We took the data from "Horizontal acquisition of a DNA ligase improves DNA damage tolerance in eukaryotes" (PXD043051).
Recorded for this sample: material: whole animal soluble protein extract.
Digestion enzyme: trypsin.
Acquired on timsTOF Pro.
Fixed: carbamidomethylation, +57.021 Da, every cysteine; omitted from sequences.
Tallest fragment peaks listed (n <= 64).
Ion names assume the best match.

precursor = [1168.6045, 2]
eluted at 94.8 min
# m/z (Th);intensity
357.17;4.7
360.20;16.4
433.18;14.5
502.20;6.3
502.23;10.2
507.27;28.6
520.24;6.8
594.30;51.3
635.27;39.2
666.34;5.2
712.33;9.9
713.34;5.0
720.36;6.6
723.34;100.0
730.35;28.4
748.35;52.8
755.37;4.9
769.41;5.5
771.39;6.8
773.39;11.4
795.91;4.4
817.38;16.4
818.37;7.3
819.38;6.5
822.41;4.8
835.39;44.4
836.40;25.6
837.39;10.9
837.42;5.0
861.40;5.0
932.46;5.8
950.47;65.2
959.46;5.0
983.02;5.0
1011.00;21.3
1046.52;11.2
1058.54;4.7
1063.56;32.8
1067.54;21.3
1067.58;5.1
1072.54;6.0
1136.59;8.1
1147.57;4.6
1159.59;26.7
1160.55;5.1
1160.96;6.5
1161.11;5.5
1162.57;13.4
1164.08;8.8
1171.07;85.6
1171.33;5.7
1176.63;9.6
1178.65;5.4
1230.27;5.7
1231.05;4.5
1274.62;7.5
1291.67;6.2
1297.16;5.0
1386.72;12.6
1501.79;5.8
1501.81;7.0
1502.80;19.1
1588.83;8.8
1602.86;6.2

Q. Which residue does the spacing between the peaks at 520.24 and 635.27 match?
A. Peak-to-peak difference 115.03; matches aspartate (D), residue mass 115.03.

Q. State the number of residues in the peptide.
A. Number of residues: 21.

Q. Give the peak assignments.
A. 360.20 = y3 +ANR | 507.27 = y4 +F | 594.30 = y5 +S | 723.34 = y6 +E | 950.47 = y8 +NI | 1063.56 = y9 +I | 1176.63 = y10 +L | 1291.67 = y11 +D | 1501.81 = y13 +PI | 1588.83 = y14 +S | 1011.00 = y18 2+ | 1067.54 = y19 2+ +I | 520.24 = b5 | 635.27 = b6 +D | 748.35 = b7 +I | 835.39 = b8 +S | 932.46 = b9 +P | 1160.55 = b11 +ID | 1386.72 = b13 +LI | 1046.52 = y9-NH3 | 1058.54 = y19-H2O 2+ | 502.23 = b5-H2O | 730.35 = b7-H2O | 771.39 = b8-CH4SO | 817.38 = b8-H2O | 720.36 = a7 | 1136.59 = prec-CH4SO 2+ | 1159.59 = prec-H2O 2+ | 433.18 = int. IGM(+15.99)D

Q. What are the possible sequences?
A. TTIGM(+15.99)DISPIDLINIESFANR, probability 0.99